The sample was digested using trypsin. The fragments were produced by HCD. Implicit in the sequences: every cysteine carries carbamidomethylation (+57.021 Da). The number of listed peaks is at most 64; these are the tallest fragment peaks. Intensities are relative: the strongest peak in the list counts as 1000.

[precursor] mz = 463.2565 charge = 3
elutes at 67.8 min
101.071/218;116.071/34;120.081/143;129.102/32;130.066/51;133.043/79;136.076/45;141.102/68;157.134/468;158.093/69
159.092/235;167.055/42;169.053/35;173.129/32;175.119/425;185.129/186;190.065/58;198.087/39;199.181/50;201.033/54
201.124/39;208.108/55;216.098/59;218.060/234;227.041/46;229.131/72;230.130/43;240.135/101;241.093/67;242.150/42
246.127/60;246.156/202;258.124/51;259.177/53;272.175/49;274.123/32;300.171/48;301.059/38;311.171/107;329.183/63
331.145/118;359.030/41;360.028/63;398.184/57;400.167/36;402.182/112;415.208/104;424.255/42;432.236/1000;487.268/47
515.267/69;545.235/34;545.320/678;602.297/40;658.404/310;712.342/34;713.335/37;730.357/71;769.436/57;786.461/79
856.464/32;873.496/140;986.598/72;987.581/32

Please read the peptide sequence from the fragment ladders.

The neutral mass is 1386.748 Da for the 3+ precursor at m/z 463.2565.

y-ion ladder, read starting at the C-terminus, from H2O plus a proton (19.018):
y1 175.119: +156.101 = R
y2 246.156: +71.037 = A
y3 432.236: +186.080 = W
y4 545.320: +113.084 = L/I
y5 658.404: +113.084 = L/I
y6 786.461: +128.057 = Q
y7 873.496: +87.035 = S
From the end of the y ladder to the whole peptide (MH+): 514.26 = residues not identified by this step

Starting from a proton (1.007), the b series reads from the N-terminus:
b2 185.129: +184.122 = possibly A + L/I (order not shown)
b3 242.150: +57.021 = G
b4 402.182: +160.032 = C(+57.02)
b5 515.267: +113.085 = L/I
b6 602.297: +87.030 = S
b7 730.357: +128.060 = Q

Result: {184.122}GCLSQLLWAR, incomplete where a mass is shown. Mass does not tell L from I, so L stands for either.

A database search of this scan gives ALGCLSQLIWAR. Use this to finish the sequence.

184.122: AL, 184.121 by calculation
The peptide's calculated mass is 1386.744 Da.

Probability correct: 99%
Fragment ions:
432.24  y3
545.32  y4
157.13  a2
175.12  y1
658.40  y5
159.09  imm. W
218.06  internal GC
101.07  imm. Q
246.16  y2
185.13  b2
873.50  y7
331.15  internal LGC
402.18  b4
311.17  internal LSQ-H2O
415.21  y3-NH3
786.46  y6
133.04  imm. C(cam)
229.13  y2-NH3
730.36  b7
515.27  b5
158.09  y1-NH3
329.18  internal LSQ
246.13  internal CL-CO
216.10  internal SQ
190.07  internal GC-CO
769.44  y6-NH3
208.11  y3-NH3^2+
258.12  internal WA
272.18  internal IW-CO
300.17  internal IW
487.27  a5
230.13  internal WA-CO
242.15  b3
602.30  b6
201.12  internal LS
198.09  internal SQ-H2O
713.34  b7-NH3
712.34  b7-H2O
856.46  y7-NH3
274.12  internal CL
173.13  internal LS-CO